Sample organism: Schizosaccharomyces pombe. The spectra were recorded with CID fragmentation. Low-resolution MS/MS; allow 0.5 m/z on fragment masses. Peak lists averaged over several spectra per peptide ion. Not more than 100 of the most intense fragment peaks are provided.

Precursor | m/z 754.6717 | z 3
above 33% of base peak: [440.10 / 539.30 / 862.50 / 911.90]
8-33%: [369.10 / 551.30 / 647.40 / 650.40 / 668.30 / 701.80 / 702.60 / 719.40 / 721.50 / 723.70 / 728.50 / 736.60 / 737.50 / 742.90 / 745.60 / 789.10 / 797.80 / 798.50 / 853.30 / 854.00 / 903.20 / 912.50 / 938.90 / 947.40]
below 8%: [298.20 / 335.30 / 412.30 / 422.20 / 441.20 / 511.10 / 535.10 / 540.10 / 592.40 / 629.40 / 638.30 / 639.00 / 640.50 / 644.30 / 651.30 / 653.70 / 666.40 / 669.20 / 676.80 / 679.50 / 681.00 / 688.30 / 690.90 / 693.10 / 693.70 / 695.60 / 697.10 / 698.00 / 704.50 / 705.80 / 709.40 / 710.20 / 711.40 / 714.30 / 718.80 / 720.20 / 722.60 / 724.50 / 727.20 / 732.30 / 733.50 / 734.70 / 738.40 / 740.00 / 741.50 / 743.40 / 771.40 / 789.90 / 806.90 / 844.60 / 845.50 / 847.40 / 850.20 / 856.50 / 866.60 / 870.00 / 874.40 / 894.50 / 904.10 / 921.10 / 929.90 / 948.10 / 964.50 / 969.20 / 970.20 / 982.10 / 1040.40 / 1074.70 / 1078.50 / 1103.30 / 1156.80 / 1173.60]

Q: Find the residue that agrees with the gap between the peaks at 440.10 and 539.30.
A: The spacing of 99.20 matches valine (V), whose residue mass is 99.07.

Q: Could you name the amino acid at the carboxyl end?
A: The residue is lysine (K).

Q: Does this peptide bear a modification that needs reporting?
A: Yes, cyclisation to pyroglutamate on Q1.

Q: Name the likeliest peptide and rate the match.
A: Q(-17.03)ADAAVESDVNTNNEAVESSTK - 0.99

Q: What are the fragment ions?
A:
335.30  y3
551.30  y5
650.40  y6
721.50  y7
1078.50  y10
647.40  y12++
862.50  y16++
911.90  y17++
298.20  b3
369.10  b4
440.10  b5
539.30  b6
668.30  b7
745.60  y14-H2O++
789.10  y15-H2O++
853.30  b9-NH3
797.80  y15++ or b16-H2O++
947.40  y18++ or y9-NH3
441.20  b5 isotope
669.20  b7 isotope
722.60  y7 isotope

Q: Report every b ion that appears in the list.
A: b3, b4, b5, b6 and b7.

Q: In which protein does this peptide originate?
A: Polyadenylate-binding protein, cytoplasmic and nuclear (pab1, P31209), residues 9 to 30.

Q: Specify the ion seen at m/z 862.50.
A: m/z 862.50 = y16++; the last 16 residues (ESDVNTNNEAVESSTK), charge 2+.

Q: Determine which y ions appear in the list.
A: y3, y5, y6, y7, y10, y12, y16 and y17.